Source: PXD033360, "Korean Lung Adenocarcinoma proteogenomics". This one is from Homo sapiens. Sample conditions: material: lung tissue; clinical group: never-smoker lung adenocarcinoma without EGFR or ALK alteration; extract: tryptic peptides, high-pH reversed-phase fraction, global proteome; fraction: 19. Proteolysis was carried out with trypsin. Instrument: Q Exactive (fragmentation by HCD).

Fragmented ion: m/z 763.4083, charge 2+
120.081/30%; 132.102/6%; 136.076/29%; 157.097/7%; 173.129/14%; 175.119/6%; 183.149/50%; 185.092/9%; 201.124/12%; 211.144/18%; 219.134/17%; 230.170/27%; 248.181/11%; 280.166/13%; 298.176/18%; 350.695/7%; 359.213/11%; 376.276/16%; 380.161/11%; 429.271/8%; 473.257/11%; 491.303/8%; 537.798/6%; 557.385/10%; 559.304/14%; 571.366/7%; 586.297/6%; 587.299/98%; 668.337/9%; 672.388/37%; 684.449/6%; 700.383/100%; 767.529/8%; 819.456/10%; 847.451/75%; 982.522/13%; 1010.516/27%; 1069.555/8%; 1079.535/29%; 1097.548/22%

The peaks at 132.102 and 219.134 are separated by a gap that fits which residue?
The separation is 87.032, consistent with serine (S) at residue mass 87.032.

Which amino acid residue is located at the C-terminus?
L/I (leucine or isoleucine).

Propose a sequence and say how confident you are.
(+229.16)-ENNIFYSPISI
Assignment confidence: very strong

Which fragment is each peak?
y1 (132.102); y2 (219.134); y4 (429.271); b1 (359.213); b2 (473.257); b3 (587.299); b4 (700.383); b5 (847.451); b6 (1010.516); b7 (1097.548); y2-H2O (201.124); b7-H2O (1079.535); a3 (559.304); a4 (672.388); a5 (819.456); a6 (982.522); a7 (1069.555); internal SP-CO (157.097); internal PI-CO (183.149); internal SP (185.092); internal PI (211.144); internal SPI-H2O (280.166); internal SPI (298.176); F immonium (120.081); Y immonium (136.076); intact tag (230.170)

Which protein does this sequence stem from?
Serpin B3 (SERPINB3, P29508), residues 24 to 34; number of other genes with the same peptide: 1.

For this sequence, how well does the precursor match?
The error is -0.4 ppm relative to the theoretical m/z of 763.4086.

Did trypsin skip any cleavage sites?
The peptide contains none.

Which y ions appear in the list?
y1, y2 and y4.